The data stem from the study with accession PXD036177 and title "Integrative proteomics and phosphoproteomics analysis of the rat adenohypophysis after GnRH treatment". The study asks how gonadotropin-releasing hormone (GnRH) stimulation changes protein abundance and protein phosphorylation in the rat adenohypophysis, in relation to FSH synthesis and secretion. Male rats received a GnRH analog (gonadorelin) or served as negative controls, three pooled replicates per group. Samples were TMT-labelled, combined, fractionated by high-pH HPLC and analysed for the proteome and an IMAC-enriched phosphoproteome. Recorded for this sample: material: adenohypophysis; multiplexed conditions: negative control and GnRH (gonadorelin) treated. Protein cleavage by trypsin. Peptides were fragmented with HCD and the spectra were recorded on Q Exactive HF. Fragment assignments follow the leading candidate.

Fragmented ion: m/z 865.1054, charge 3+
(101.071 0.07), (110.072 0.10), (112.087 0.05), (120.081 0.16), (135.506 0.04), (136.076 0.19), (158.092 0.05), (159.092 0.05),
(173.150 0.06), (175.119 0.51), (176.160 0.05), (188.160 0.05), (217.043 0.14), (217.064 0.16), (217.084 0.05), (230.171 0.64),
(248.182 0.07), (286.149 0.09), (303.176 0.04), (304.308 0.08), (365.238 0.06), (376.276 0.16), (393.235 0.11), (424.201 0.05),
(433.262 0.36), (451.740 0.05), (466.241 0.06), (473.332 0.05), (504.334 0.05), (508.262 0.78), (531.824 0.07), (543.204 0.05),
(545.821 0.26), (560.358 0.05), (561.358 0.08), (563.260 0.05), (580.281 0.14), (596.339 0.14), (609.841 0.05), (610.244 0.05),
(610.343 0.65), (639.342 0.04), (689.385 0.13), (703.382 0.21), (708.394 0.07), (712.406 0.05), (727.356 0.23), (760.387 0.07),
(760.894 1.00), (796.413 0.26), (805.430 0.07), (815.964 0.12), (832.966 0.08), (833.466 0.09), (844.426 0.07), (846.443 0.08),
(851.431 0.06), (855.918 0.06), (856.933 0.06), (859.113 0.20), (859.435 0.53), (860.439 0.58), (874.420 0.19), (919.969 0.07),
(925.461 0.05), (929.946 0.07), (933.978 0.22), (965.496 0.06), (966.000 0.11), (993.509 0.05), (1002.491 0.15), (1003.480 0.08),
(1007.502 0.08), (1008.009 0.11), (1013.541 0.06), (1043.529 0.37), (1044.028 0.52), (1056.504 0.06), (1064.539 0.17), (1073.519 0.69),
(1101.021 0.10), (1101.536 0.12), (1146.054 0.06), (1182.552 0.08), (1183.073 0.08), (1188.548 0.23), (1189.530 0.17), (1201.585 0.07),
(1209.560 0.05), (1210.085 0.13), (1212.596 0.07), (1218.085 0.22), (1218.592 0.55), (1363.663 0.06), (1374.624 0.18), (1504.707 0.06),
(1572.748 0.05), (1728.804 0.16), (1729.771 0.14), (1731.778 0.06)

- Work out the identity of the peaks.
  101.071 = imm Q, 112.087 = imm R-NH3, 120.081 = imm F, 136.076 = imm Y, 158.092 = y1-NH3, 159.092 = imm W, 175.119 = y1, 230.171 = whole tag, 286.149 = y2-NH3, 303.176 = y2, 365.238 = a1, 393.235 = b1, 433.262 = b3++, 466.241 = y3, 508.262 = b2, 545.821 = b5++, 563.260 = y4-NH3, 580.281 = y4, 610.343 = b6++, 703.382 = b7++, 727.356 = y5, 760.894 = b8++, 796.413 = b9++, 851.431 = b10-H2O++, 859.113 = parent-H2O+++, 859.435 = parent-NH3+++, 860.439 = b10++, 874.420 = y6, 925.461 = b11-NH3++, 933.978 = b11++, 1002.491 = y7, 1007.502 = b12++, 1008.009 = b12++ iso1, 1043.529 = y14++, 1044.028 = y14++ iso1, 1056.504 = y8-NH3, 1064.539 = b13++, 1073.519 = y8, 1101.021 = y15++, 1146.054 = b14++, 1188.548 = y9, 1201.585 = b15-NH3++, 1210.085 = b15++, 1374.624 = y10, 1728.804 = y13

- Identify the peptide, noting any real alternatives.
  * (tmt)-YDK(tmt)PQEWDAQFFNYQR [99%]

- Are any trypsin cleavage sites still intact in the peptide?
  Missed cleavages: none.